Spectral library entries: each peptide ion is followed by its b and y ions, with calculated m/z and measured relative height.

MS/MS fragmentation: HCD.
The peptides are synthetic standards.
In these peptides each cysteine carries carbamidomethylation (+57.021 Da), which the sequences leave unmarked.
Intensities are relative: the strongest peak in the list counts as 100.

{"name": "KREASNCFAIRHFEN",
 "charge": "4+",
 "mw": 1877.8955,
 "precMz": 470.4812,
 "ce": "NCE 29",
 "data": {"133.061": [100, "y(1)"], "582.955": [94, "b(14)^3"], "735.873": [68, "b(12)^2"], "490.918": [60, "b(12)^3"], "667.343": [33, "b(11)^2"], "597.280": [32, "y(9)^2"], "539.940": [28, "b(13)^3"], "517.264": [25, "y(8)^2"], "423.698": [20, "b(7)^2"], "445.231": [15, "b(11)^3"], "497.232": [14, "b(8)^2"], "654.301": [12, "y(10)^2"], "443.730": [11, "y(7)^2"], "702.332": [10, "y(5)"], "343.683": [10, "b(6)^2"], "262.103": [8, "y(2)"], "572.315": [7, "b(5)"], "532.751": [7, "b(9)^2"], "697.817": [7, "y(11)^2"], "815.416": [6, "y(6)"], "409.172": [5, "y(3)"], "886.453": [5, "y(7)"], "286.661": [5, "b(5)^2"], "686.358": [4, "b(6)"], "809.407": [4, "b(13)^2"], "546.231": [4, "y(4)"], "398.522": [3, "y(9)^3"], "584.274": [3, "y(14)^3"], "207.627": [3, "b(3)^2"], "243.145": [2, "b(4)^2"], "408.212": [2, "y(6)^2"], "414.246": [2, "b(3)"]}}

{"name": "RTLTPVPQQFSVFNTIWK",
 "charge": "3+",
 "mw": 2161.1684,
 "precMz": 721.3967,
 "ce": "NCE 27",
 "data": {"668.409": [100, "b(6)"], "747.891": [34, "y(12)^2"], "994.536": [20, "y(8)"], "1141.604": [16, "y(9)"], "808.433": [15, "b(14)^2"], "808.435": [15, "y(6)"], "1269.663": [10, "y(10)"], "333.192": [9, "y(2)"], "472.288": [9, "b(4)"], "893.520": [9, "b(8)"], "511.293": [9, "b(9)^2"], "907.504": [7, "y(7)"], "1021.579": [7, "b(9)"], "584.827": [6, "b(10)^2"], "661.367": [5, "y(5)"], "1494.774": [3, "y(12)"], "147.113": [3, "y(1)"], "547.324": [2, "y(4)"], "285.174": [2, "b(5)^2"], "628.343": [2, "b(11)^2"], "383.235": [2, "b(7)^2"], "446.276": [2, "y(3)"], "571.306": [1, "y(9)^2"], "858.957": [1, "b(15)^2"], "1397.721": [1, "y(11)"], "1168.647": [1, "b(10)"], "371.240": [1, "b(3)"], "677.878": [1, "b(12)^2"], "334.708": [1, "b(6)^2"], "635.335": [1, "y(10)^2"], "845.951": [1, "y(14)^2"], "1255.679": [1, "b(11)"], "447.264": [1, "b(8)^2"], "1354.748": [1, "b(12)"], "699.364": [1, "y(11)^2"], "1008.539": [1, "b(17)^2"], "236.648": [1, "b(4)^2"]}}

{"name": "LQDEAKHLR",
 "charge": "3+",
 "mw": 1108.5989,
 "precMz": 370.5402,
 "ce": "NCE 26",
 "data": {"434.735": [100, "y(7)^2"], "498.765": [57, "y(8)^2"], "425.262": [33, "y(3)"], "312.701": [20, "y(5)^2"], "288.203": [12, "y(2)"], "175.119": [11, "y(1)"], "242.150": [11, "b(2)"], "624.394": [11, "y(5)"], "553.357": [10, "y(4)"], "377.222": [9, "y(6)^2"], "213.135": [8, "y(3)^2"], "753.437": [4, "y(6)"], "277.182": [4, "y(4)^2"], "868.464": [3, "y(7)"], "468.251": [2, "b(8)^2"]}}

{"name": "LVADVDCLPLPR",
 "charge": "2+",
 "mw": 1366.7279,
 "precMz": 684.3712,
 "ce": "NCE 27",
 "data": {"1155.583": [100, "y(10)"], "870.450": [52, "y(7)"], "213.160": [45, "b(2)"], "482.309": [42, "y(4)"], "1084.546": [30, "y(9)"], "969.519": [22, "y(8)"], "755.423": [20, "y(6)"], "399.224": [16, "b(4)"], "272.172": [16, "y(2)"], "595.393": [9, "y(5)"], "284.197": [9, "b(3)"], "578.295": [4, "y(10)^2"], "498.292": [4, "b(5)"], "1254.651": [4, "y(11)"], "886.434": [3, "b(8)"], "385.256": [3, "y(3)"], "773.350": [2, "b(7)"], "613.319": [2, "b(6)"], "627.829": [2, "y(11)^2"], "485.263": [2, "y(8)^2"], "175.119": [2, "y(1)"], "983.487": [1, "b(9)"], "542.776": [1, "y(9)^2"]}}

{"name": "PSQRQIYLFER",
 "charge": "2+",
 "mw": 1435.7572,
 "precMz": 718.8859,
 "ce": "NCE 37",
 "data": {"175.119": [100, "y(1)"], "727.377": [41, "y(5)"], "968.520": [39, "y(7)"], "873.458": [28, "b(7)"], "840.461": [26, "y(6)"], "1262.653": [25, "b(10)"], "986.542": [23, "b(8)"], "469.252": [21, "b(4)"], "355.701": [15, "b(6)^2"], "437.233": [15, "b(7)^2"], "451.230": [15, "y(3)"], "564.314": [14, "y(4)"], "1133.610": [14, "b(9)"], "304.162": [11, "y(2)"], "597.310": [11, "b(5)"], "185.092": [10, "b(2)"], "670.359": [9, "y(10)^2"], "626.844": [7, "y(9)^2"], "493.775": [6, "b(8)^2"], "562.814": [6, "y(8)^2"], "299.159": [5, "b(5)^2"], "313.151": [4, "b(3)"], "631.830": [2, "b(10)^2"]}}

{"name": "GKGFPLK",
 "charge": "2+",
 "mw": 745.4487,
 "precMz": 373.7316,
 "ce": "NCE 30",
 "data": {"357.250": [100, "y(3)"], "561.340": [90, "y(5)"], "147.113": [74, "y(1)"], "186.124": [31, "b(2)"], "390.214": [18, "b(4)"], "345.221": [14, "y(6)^2"], "487.266": [13, "b(5)"], "260.197": [12, "y(2)"], "504.318": [8, "y(4)"], "600.350": [8, "b(6)"], "244.137": [6, "b(5)^2"]}}

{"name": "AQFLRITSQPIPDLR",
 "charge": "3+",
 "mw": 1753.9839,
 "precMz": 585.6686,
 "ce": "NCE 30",
 "data": {"500.283": [100, "y(4)"], "710.420": [95, "y(6)"], "288.203": [87, "y(2)"], "778.451": [84, "y(13)^2"], "200.103": [51, "b(2)"], "1045.579": [36, "b(9)"], "704.917": [16, "y(12)^2"], "355.713": [13, "y(6)^2"], "523.293": [10, "b(9)^2"], "917.520": [9, "b(8)"], "250.645": [8, "y(4)^2"], "347.171": [8, "b(3)"], "613.367": [7, "y(5)"], "830.488": [7, "b(7)"], "571.819": [7, "b(10)^2"], "415.748": [6, "b(7)^2"], "648.375": [5, "y(11)^2"], "616.357": [4, "b(5)"], "729.441": [4, "b(6)"], "175.119": [4, "y(1)"], "459.264": [4, "b(8)^2"], "925.510": [3, "y(8)"], "403.230": [2, "y(3)"], "838.478": [2, "y(7)"], "1255.716": [1, "b(11)"], "460.255": [1, "b(4)"], "365.224": [1, "b(6)^2"], "842.481": [1, "y(14)^2"], "308.682": [1, "b(5)^2"], "1026.558": [1, "y(9)"], "628.362": [1, "b(11)^2"], "307.187": [1, "y(5)^2"], "419.743": [1, "y(7)^2"]}}

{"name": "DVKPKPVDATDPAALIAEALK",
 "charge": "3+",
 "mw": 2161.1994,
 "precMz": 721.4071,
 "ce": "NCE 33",
 "data": {"996.609": [100, "y(10)"], "498.808": [84, "y(10)^2"], "828.519": [61, "y(8)"], "757.482": [49, "y(7)"], "644.398": [48, "y(6)"], "583.806": [42, "b(11)^2"], "1166.605": [37, "b(11)"], "899.556": [36, "y(9)"], "531.314": [34, "y(5)"], "147.113": [22, "y(1)"], "1111.636": [20, "y(11)"], "460.277": [15, "y(4)"], "440.250": [15, "b(4)"], "703.370": [15, "b(14)^2"], "331.234": [14, "y(3)"], "215.103": [13, "b(2)"], "526.293": [12, "b(10)^2"], "667.851": [12, "b(13)^2"], "260.197": [10, "y(2)"], "1051.578": [9, "b(10)"], "910.512": [9, "y(18)^2"], "764.466": [8, "b(7)"], "632.333": [8, "b(12)^2"], "879.493": [6, "b(8)"], "568.345": [5, "b(5)"]}}

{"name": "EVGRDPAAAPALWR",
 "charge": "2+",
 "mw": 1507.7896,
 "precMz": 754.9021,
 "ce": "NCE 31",
 "data": {"952.536": [100, "y(9)"], "557.268": [79, "b(5)"], "690.381": [56, "y(13)^2"], "175.119": [36, "y(1)"], "642.372": [20, "y(5)"], "1035.522": [18, "b(11)"], "867.432": [17, "b(9)"], "1067.563": [16, "y(10)"], "1148.606": [15, "b(12)"], "442.241": [15, "b(4)"], "713.409": [13, "y(6)"], "1334.685": [11, "b(13)"], "784.446": [9, "y(7)"], "796.395": [7, "b(8)"], "361.198": [6, "y(2)"], "518.265": [6, "b(11)^2"], "640.847": [5, "y(12)^2"], "855.484": [5, "y(8)"], "725.358": [4, "b(7)"], "229.118": [4, "b(2)"], "482.746": [4, "b(10)^2"], "476.772": [2, "y(9)^2"], "474.282": [2, "y(3)"], "434.220": [2, "b(9)^2"], "574.807": [2, "b(12)^2"], "612.336": [1, "y(11)^2"], "545.319": [1, "y(4)"]}}